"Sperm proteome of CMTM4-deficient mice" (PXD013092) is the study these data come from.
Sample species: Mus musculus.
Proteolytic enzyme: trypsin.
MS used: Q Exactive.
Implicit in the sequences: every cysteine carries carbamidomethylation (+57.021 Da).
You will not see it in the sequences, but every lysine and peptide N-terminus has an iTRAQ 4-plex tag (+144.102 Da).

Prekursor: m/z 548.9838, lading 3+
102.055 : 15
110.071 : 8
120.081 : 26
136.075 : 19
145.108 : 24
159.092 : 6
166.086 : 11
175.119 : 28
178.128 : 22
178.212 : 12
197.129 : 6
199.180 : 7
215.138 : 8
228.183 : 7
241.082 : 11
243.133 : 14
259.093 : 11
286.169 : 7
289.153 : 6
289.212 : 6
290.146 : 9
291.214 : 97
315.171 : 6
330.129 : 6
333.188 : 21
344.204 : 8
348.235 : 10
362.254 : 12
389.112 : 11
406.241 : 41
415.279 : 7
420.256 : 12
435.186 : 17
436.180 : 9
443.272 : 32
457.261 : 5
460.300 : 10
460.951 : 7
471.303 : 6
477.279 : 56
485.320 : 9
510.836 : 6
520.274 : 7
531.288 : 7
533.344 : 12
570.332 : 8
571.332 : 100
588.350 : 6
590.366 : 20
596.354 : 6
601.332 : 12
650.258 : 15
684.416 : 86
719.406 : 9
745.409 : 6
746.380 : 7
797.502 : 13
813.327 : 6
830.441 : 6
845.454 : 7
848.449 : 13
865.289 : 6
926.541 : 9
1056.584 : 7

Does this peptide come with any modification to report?
No, none to report.

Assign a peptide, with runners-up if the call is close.
QAVQILEELADK (confidence 99%)

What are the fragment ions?
102.06,imm E
145.11,cleaved tag
215.14,int. LE-CO
241.08,int. EE-H2O
243.13,int. LE
259.09,int. EE
291.21,y1
344.20,b2
406.24,y2
415.28,a3
443.27,b3
477.28,y3
571.33,b4
590.37,y4
684.42,b5
719.41,y5
797.50,b6
830.44,y6-H2O
848.45,y6
926.54,b7

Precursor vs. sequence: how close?
The calculated m/z equals 548.9852; accordingly, the error equals -2.6 ppm.

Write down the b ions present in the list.
b2, b3, b4, b5, b6 and b7.

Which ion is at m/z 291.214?
Ion: y1. m/z: 291.214. Corresponds to the last residue (K), charge 1+.